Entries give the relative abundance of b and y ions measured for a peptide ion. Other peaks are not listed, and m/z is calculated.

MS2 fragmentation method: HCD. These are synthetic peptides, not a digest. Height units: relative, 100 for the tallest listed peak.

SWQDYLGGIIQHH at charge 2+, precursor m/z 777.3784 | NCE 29
156.077 : 26% <y(1)+>
274.119 : 65% <b(2)+>
293.136 : 27% <y(2)+>
402.177 : 15% <b(3)+>
421.194 : 18% <y(3)+>
437.748 : 2% <y(8)++>
517.204 : 29% <b(4)+>
519.280 : 2% <y(9)++>
534.278 : 28% <y(4)+>
640.823 : 15% <y(11)++>
647.362 : 6% <y(5)+>
680.267 : 11% <b(5)+>
704.384 : 23% <y(6)+>
733.862 : 4% <y(12)++>
761.405 : 100% <y(7)+>
793.352 : 5% <b(6)+>
850.373 : 2% <b(7)+>
874.489 : 47% <y(8)+>
907.394 : 3% <b(8)+>
1020.479 : 3% <b(9)+>
1037.553 : 26% <y(9)+>
1152.580 : 38% <y(10)+>
1280.638 : 13% <y(11)+>
1398.680 : 2% <b(12)+>

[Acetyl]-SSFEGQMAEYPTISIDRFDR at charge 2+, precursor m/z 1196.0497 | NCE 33
175.119 : 100% <y(1)+>
290.146 : 6% <y(2)+>
364.150 : 43% <b(3)+>
437.214 : 17% <y(3)+>
493.193 : 61% <b(4)+>
550.214 : 25% <b(5)+>
593.315 : 39% <y(4)+>
610.325 : 20% <y(10)++>
678.273 : 27% <b(6)+>
691.857 : 66% <y(11)++>
756.378 : 6% <y(12)++>
791.897 : 9% <y(13)++>
809.313 : 37% <b(7)+>
857.417 : 9% <y(14)++>
880.351 : 17% <b(8)+>
908.458 : 6% <y(7)+>
921.446 : 3% <y(15)++>
949.957 : 63% <y(16)++>
1009.393 : 8% <b(9)+>
1014.478 : 6% <y(17)++>
1088.012 : 3% <y(18)++>
1131.528 : 4% <y(19)++>
1219.643 : 8% <y(10)+>
1382.706 : 5% <y(11)+>

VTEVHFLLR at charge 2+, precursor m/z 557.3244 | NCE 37
175.119 : 32% <y(1)+>
201.123 : 23% <b(2)+>
288.203 : 11% <y(2)+>
330.166 : 13% <b(3)+>
343.211 : 70% <y(5)++>
392.745 : 18% <y(6)++>
401.287 : 23% <y(3)+>
429.234 : 1% <b(4)+>
457.266 : 5% <y(7)++>
507.790 : 23% <y(8)++>
548.355 : 88% <y(4)+>
566.293 : 3% <b(5)+>
685.414 : 100% <y(5)+>
713.362 : 2% <b(6)+>
784.483 : 43% <y(6)+>
913.525 : 43% <y(7)+>
1014.573 : 23% <y(8)+>

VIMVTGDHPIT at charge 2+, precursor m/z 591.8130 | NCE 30
120.066 : 11% <y(1)+>
213.160 : 94% <b(2)+>
233.150 : 1% <y(2)+>
330.202 : 11% <y(3)+>
344.200 : 32% <b(3)+>
420.217 : 1% <y(8)++>
443.269 : 5% <b(4)+>
467.261 : 8% <y(4)+>
485.737 : 3% <y(9)++>
544.316 : 2% <b(5)+>
582.288 : 13% <y(5)+>
639.310 : 18% <y(6)+>
740.357 : 70% <y(7)+>
839.426 : 45% <y(8)+>
853.424 : 2% <b(8)+>
970.466 : 100% <y(9)+>
1083.550 : 6% <y(10)+>

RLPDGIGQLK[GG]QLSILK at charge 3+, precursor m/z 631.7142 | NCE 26
147.113 : 75% <y(1)+>
260.197 : 68% <y(2)+>
270.192 : 31% <b(2)+>
326.692 : 13% <b(6)++>
351.231 : 2% <y(6)++>
355.203 : 22% <b(7)++>
373.281 : 25% <y(3)+>
419.233 : 32% <b(8)++>
460.313 : 75% <y(4)+>
472.300 : 57% <y(7)++>
475.775 : 30% <b(9)++>
482.272 : 39% <b(4)+>
528.842 : 70% <y(8)++>
539.294 : 55% <b(5)+>
573.397 : 37% <y(5)+>
592.872 : 42% <y(9)++>
596.844 : 50% <b(10)++>
621.382 : 72% <y(10)++>
652.378 : 100% <b(6)+>
660.873 : 27% <b(11)++>
701.456 : 72% <y(6)+>
706.435 : 29% <y(12)++>
709.399 : 41% <b(7)+>
717.415 : 42% <b(12)++>
760.931 : 24% <b(13)++>
812.475 : 9% <y(14)++>
817.473 : 49% <b(14)++>
837.458 : 65% <b(8)+>
874.015 : 38% <b(15)++>
943.594 : 56% <y(7)+>
950.542 : 33% <b(9)+>
1056.678 : 26% <y(8)+>
1192.680 : 3% <b(10)+>
1241.758 : 7% <y(10)+>

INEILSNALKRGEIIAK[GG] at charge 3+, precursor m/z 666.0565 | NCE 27
228.134 : 28% <b(2)+>
261.156 : 27% <y(1)+>
332.193 : 18% <y(2)+>
357.177 : 28% <b(3)+>
445.277 : 6% <y(3)+>
470.261 : 10% <b(4)+>
707.412 : 27% <y(12)++>
719.904 : 5% <b(13)++>
763.954 : 67% <y(13)++>
776.446 : 8% <b(14)++>
820.496 : 52% <y(14)++>
832.988 : 5% <b(15)++>
868.507 : 13% <b(16)++>
885.018 : 100% <y(15)++>
942.039 : 76% <y(16)++>

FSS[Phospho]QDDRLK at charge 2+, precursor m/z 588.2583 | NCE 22
235.108 : 28% <b(2)+>
260.197 : 14% <y(2)+>
387.709 : 18% <y(6)++>
402.106 : 28% <b(3)+>
416.298 : 47% <y(3)+>
471.208 : 100% <y(7)++>
514.724 : 28% <y(8)++>
531.325 : 38% <y(4)+>
645.192 : 28% <b(5)+>
646.352 : 26% <y(5)+>
760.219 : 26% <b(6)+>
774.410 : 61% <y(6)+>
916.320 : 9% <b(7)+>
941.409 : 17% <y(7)+>
1029.404 : 31% <b(8)+>

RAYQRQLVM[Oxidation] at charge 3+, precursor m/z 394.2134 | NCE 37
166.053 : 56% <y(1)+>
228.146 : 14% <b(2)+>
265.122 : 4% <y(2)+>
338.188 : 100% <b(5)++>
391.209 : 15% <b(3)+>
402.217 : 95% <b(6)++>
458.759 : 28% <b(7)++>
508.293 : 3% <b(8)++>
519.267 : 15% <b(4)+>
662.365 : 1% <y(5)+>
675.369 : 7% <b(5)+>
803.427 : 2% <b(6)+>
916.511 : 4% <b(7)+>

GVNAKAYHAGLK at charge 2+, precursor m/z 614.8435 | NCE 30
147.113 : 14% <y(1)+>
157.097 : 17% <b(2)+>
260.197 : 3% <y(2)+>
271.140 : 7% <b(3)+>
317.218 : 12% <y(3)+>
342.177 : 2% <b(4)+>
388.255 : 17% <y(4)+>
444.259 : 2% <y(8)++>
470.272 : 12% <b(5)+>
479.777 : 5% <y(9)++>
525.314 : 21% <y(5)+>
536.799 : 100% <y(10)++>
541.309 : 6% <b(6)+>
541.791 : 1% <b(11)++>
586.333 : 24% <y(11)++>
688.378 : 31% <y(6)+>
704.373 : 5% <b(7)+>
759.415 : 72% <y(7)+>
841.432 : 8% <b(8)+>
887.510 : 1% <y(8)+>
912.469 : 9% <b(9)+>
969.490 : 6% <b(10)+>
1072.590 : 30% <y(10)+>
1082.574 : 10% <b(11)+>